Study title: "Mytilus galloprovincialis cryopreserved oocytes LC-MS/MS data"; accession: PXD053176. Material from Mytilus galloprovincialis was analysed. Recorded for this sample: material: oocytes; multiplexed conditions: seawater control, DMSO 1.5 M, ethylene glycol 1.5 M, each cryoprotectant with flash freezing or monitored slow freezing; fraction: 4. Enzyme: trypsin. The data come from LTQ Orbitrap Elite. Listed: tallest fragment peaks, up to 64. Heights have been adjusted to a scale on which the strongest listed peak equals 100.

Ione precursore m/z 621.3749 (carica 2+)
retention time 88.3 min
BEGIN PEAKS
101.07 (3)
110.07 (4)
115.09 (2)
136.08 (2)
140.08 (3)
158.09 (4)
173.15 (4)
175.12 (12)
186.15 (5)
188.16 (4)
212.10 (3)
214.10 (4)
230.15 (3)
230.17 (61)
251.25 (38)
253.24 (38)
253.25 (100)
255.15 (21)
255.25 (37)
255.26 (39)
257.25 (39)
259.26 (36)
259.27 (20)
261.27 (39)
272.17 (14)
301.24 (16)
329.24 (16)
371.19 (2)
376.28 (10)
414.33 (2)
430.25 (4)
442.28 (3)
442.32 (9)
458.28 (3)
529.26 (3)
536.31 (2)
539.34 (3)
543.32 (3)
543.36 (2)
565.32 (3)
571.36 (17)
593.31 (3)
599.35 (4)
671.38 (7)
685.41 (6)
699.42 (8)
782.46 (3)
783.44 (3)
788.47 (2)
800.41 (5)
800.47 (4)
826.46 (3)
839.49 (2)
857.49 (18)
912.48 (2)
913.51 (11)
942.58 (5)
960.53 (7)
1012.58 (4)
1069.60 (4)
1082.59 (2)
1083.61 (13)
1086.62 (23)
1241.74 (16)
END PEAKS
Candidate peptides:
* [TMT6plex]-VIEQTGIPR | 0.99
Precursor error: +0.8 ppm; Intensity explained: 32%; Bond coverage: 8 of 8; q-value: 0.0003; Source protein: Eukaryotic translation initiation factor 3 subunit C (MGAL_10B020145, A0A8B6D4L3); Residues: 94-102; Taxon: Mytilus galloprovincialis; Observed mass: 1240.735 Da
Fragment matches:
BEGIN PEAKS
101.07 (3) "Q immonium"
110.07 (4) "n/a"
115.09 (2) "n/a"
136.08 (2) "n/a"
140.08 (3) "n/a"
158.09 (4) "y1-NH3"
173.15 (4) "n/a"
175.12 (12) "y1"
186.15 (5) "n/a"
188.16 (4) "n/a"
212.10 (3) "n/a"
214.10 (4) "n/a"
230.15 (3) "n/a"
230.17 (61) "cleaved tag"
251.25 (38) "n/a"
253.24 (38) "n/a"
253.25 (100) "n/a"
255.15 (21) "y2-NH3"
255.25 (37) "n/a"
255.26 (39) "n/a"
257.25 (39) "n/a"
259.26 (36) "n/a"
259.27 (20) "n/a"
261.27 (39) "n/a"
272.17 (14) "y2"
301.24 (16) "a1"
329.24 (16) "b1"
371.19 (2) "internal-IEQ"
376.28 (10) "n/a"
414.33 (2) "a2"
430.25 (4) "n/a"
442.28 (3) "y4"
442.32 (9) "b2"
458.28 (3) "n/a"
529.26 (3) "n/a"
536.31 (2) "n/a"
539.34 (3) "n/a"
543.32 (3) "y5"
543.36 (2) "n/a"
565.32 (3) "n/a"
571.36 (17) "b3"
593.31 (3) "n/a"
599.35 (4) "n/a"
671.38 (7) "y6"
685.41 (6) "n/a"
699.42 (8) "b4"
782.46 (3) "b5-H2O"
783.44 (3) "b5-NH3"
788.47 (2) "n/a"
800.41 (5) "n/a"
800.47 (4) "b5"
826.46 (3) "n/a"
839.49 (2) "b6-H2O"
857.49 (18) "b6"
912.48 (2) "n/a"
913.51 (11) "y8"
942.58 (5) "n/a"
960.53 (7) "n/a"
1012.58 (4) "n/a"
1069.60 (4) "n/a"
1082.59 (2) "n/a"
1083.61 (13) "n/a"
1086.62 (23) "n/a"
1241.74 (16) "parent"
END PEAKS